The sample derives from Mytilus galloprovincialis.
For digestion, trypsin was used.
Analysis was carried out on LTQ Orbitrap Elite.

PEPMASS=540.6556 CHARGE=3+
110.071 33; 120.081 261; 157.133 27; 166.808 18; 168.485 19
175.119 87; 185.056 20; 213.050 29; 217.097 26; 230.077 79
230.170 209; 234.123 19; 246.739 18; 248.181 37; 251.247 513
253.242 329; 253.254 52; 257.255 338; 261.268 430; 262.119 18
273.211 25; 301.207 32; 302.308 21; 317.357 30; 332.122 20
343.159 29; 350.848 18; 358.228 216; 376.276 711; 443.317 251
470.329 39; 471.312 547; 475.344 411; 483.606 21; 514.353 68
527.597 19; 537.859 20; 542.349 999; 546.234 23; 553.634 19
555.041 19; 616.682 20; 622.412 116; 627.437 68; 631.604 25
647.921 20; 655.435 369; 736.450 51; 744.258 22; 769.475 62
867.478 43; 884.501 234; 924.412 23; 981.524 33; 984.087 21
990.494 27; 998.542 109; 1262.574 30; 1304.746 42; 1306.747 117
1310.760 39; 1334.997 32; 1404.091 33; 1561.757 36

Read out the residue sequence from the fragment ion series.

The precursor ion (m/z 540.6556, charge 3+) has a neutral mass of 1618.945 Da.

y ladder as read from the C-terminus, with water plus a proton (19.018) as the base:
y1 376.276: +357.258 = K(+229.16)
y2 475.344: +99.068 = V
y3 622.412: +147.068 = F
y4 736.450: +114.038 = N
Interval from the last y ion to the full peptide (MH+): 883.50 = a gap (residues unknown)

From the N-terminus, the b series, with one proton (1.007) as its origin:
b1 301.207: +300.200 = A with the terminal +229.16
b2 358.228: +57.021 = G
b3 471.312: +113.084 = L/I
b4 542.349: +71.037 = A
b5 655.435: +113.086 = L/I
b6 769.475: +114.040 = N
b7 884.501: +115.026 = D
b8 998.542: +114.041 = N
Interval from the last b ion to the full peptide (MH+ less H2O): 603.40 = a gap (residues unknown)

This spectrum was matched to (tmt)-AGIALNDNFVK(tmt), which has a computed mass of 1618.945 Da. The mass differences alone cannot distinguish L from I.

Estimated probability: 99%
Identified fragments: 120.08 imm(F), 230.08 int(ND), 230.17 cleaved tag, 234.12 int(NF-CO), 262.12 int(NF), 273.21 a1+, 301.21 b1+, 343.16 int(LND), 358.23 b2+, 376.28 y1+, 443.32 a3+, 471.31 b3+, 475.34 y2+, 514.35 a4+, 542.35 b4+, 622.41 y3+, 627.44 a5+, 655.44 b5+, 736.45 y4+, 769.48 b6+, 867.48 b7-NH3+, 884.50 b7+, 981.52 b8-NH3+, 998.54 b8+